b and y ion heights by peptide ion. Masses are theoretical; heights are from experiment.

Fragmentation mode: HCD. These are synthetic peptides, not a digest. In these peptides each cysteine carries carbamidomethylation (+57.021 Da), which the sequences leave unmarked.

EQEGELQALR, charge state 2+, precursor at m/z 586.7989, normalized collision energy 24
175.119 = 21 (y1)
258.108 = 22 (b2)
288.203 = 23 (y2)
300.695 = 2 (y5++)
359.240 = 68 (y3)
387.151 = 5 (b3)
458.248 = 17 (y8++)
487.299 = 66 (y4)
522.278 = 7 (y9++)
600.383 = 100 (y5)
729.425 = 18 (y6)
786.447 = 75 (y7)
915.489 = 81 (y8)

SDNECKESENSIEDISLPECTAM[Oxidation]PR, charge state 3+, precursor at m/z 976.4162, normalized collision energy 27
175.119 = 1 (y1)
272.172 = 9 (y2)
317.109 = 1 (b3)
419.207 = 3 (y3)
446.152 = 3 (b4)
489.213 = 32 (y8++)
545.755 = 5 (y9++)
591.292 = 2 (y5)
597.222 = 1 (b10++)
606.182 = 2 (b5)
640.738 = 10 (b11++)
697.280 = 2 (b12++)
734.277 = 2 (b6)
751.323 = 6 (y6)
761.802 = 5 (b13++)
819.315 = 18 (b14++)
863.320 = 6 (b7)
875.857 = 2 (b15++)
880.365 = 3 (y7)
919.373 = 4 (b16++)
977.418 = 100 (y8)
1079.395 = 4 (b9)
1090.502 = 9 (y9)
1177.534 = 19 (y10)
1193.438 = 3 (b10)
1280.470 = 4 (b11)
1290.618 = 1 (y11)
1393.554 = 4 (b12)
1405.645 = 2 (y12)
1522.596 = 2 (b13)
1534.688 = 2 (y13)
1637.623 = 3 (b14)
1950.823 = 1 (b17)

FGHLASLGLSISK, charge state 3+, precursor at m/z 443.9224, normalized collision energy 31
147.113 = 11 (y1)
217.634 = 3 (y4++)
234.145 = 56 (y2)
274.176 = 5 (y5++)
307.158 = 2 (b6++)
342.156 = 21 (b3)
347.229 = 19 (y3)
359.229 = 3 (y7++)
434.261 = 83 (y4)
455.240 = 14 (b4)
526.277 = 15 (b5)
547.345 = 21 (y5)
591.846 = 2 (y12++)
592.327 = 3 (b12++)
604.366 = 100 (y6)
613.309 = 48 (b6)
717.451 = 7 (y7)
726.393 = 4 (b7)
783.415 = 29 (b8)
804.483 = 5 (y8)
896.499 = 2 (b9)

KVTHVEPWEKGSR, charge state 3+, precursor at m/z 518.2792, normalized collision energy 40
175.119 = 63 (y1)
224.137 = 9 (y4++)
228.171 = 6 (b2)
233.642 = 8 (b4++)
262.151 = 9 (y2)
283.176 = 3 (b5++)
319.172 = 67 (y3)
329.218 = 3 (b3)
347.698 = 11 (b6++)
381.698 = 13 (y6++)
396.224 = 9 (b7++)
430.225 = 61 (y7++)
447.267 = 92 (y4)
466.277 = 38 (b4)
544.280 = 9 (y9++)
565.346 = 10 (b5)
576.310 = 78 (y5)
612.810 = 16 (y10++)
663.333 = 13 (y11++)
694.388 = 18 (b6)
712.868 = 10 (y12++)
762.389 = 42 (y6)
859.442 = 100 (y7)
988.485 = 39 (y8)
1087.553 = 30 (y9)

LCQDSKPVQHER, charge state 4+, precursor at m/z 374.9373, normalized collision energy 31
175.119 = 31 (y1)
221.114 = 12 (y3++)
274.122 = 17 (b2)
304.162 = 17 (y2)
327.514 = 31 (y8+++)
383.204 = 100 (y6++)
441.220 = 50 (y3)
461.886 = 28 (y11+++)
490.767 = 19 (y8++)
548.281 = 27 (y9++)
569.279 = 60 (y4)
668.347 = 21 (y5)
765.400 = 72 (y6)

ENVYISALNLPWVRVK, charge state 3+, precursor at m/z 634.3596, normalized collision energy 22
147.113 = 1 (y1)
244.093 = 19 (b2)
343.161 = 13 (b3)
392.745 = 3 (y6++)
506.225 = 3 (b4)
506.309 = 1 (y8++)
562.851 = 5 (y9++)
598.369 = 9 (y10++)
619.309 = 2 (b5)
641.885 = 100 (y11++)
698.427 = 84 (y12++)
779.959 = 89 (y13++)
784.483 = 6 (y6)
829.493 = 21 (y14++)
886.515 = 3 (y15++)

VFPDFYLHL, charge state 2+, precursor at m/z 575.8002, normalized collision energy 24
132.102 = 2 (y1)
247.144 = 21 (b2)
269.161 = 2 (y2)
452.732 = 100 (y7++)
526.266 = 10 (y8++)
692.377 = 4 (y5)
807.404 = 5 (y6)
904.456 = 71 (y7)
1051.525 = 3 (y8)

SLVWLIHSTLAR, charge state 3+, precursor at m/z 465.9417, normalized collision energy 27
175.119 = 7 (y1)
201.123 = 59 (b2)
342.693 = 23 (y6++)
399.235 = 47 (y7++)
455.777 = 32 (y8++)
460.288 = 7 (y4)
547.320 = 34 (y5)
548.817 = 95 (y9++)
598.351 = 100 (y10++)
599.355 = 11 (b5)
654.893 = 2 (y11++)
684.379 = 47 (y6)
797.463 = 34 (y7)
910.547 = 24 (y8)